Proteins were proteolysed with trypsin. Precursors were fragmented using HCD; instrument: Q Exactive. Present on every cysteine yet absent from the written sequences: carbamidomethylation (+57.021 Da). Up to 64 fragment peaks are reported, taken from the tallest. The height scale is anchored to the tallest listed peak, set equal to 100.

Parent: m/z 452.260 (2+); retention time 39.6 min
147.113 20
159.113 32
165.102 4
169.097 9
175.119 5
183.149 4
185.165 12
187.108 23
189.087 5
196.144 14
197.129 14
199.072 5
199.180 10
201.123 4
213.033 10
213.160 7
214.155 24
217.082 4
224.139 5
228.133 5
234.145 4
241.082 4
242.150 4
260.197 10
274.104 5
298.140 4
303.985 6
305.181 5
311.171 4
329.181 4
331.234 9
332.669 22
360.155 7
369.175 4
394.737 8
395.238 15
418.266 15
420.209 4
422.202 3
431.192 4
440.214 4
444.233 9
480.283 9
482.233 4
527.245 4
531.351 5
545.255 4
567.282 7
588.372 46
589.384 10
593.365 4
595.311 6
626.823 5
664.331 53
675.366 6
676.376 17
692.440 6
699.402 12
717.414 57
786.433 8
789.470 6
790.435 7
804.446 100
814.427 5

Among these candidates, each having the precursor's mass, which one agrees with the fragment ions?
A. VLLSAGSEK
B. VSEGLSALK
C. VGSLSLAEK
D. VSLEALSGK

B, which is VSEGLSALK.

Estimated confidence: 0.99
Assigned peaks: 147.113 = y1, 159.113 = a2, 169.097 = b2-H2O, 187.108 = b2, 189.087 = int(SE-CO), 199.072 = int(SE-H2O), 201.123 = y4-NH3++, 217.082 = int(SE), 260.197 = y2, 274.104 = int(SEG), 298.140 = b3-H2O, 329.181 = int(GLSA), 331.234 = y3, 418.266 = y4, 531.351 = y5, 588.372 = y6, 699.402 = y7-H2O, 717.414 = y7, 786.433 = y8-H2O, 804.446 = y8